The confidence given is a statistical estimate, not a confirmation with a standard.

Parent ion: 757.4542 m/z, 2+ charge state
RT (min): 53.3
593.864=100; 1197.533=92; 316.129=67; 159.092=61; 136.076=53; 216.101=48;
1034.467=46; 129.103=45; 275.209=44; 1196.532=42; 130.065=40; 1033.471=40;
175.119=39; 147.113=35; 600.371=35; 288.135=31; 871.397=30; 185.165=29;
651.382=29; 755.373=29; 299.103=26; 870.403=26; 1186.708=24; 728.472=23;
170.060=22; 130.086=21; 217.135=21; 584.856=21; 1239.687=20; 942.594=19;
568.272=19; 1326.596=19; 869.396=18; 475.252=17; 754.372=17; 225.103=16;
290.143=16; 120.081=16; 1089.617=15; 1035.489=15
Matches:
#1 VLDPFTIKPLDKK, near certain
Mods: none
Mass error: +1.5 ppm
Bonds covered: 7 of 12
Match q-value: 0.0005
Species: Bos taurus
Order taken from the database: V1-L2, P4-F5, T6-I7, P9-D11
What each peak is: 147.11 y1 | 275.21 y2 | 600.37 y5 | 728.47 y6 | 942.59 y8 | 1186.71 y10 | 593.86 y10(2+) | 651.38 y11(2+) | 1239.69 b11 | 129.10 y1-H2O | 130.09 y1-NH3 | 584.86 y10-H2O(2+) | 185.17 a2 | 120.08 imm(F)

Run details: The sample derives from Bos taurus. Recorded for this sample: strain: German Holstein; material: kidney cortex and medulla; medium: total mixed ration, 15% crude protein. The protein sample was treated with trypsin for digestion. Note that the instrument was Q Exactive HF.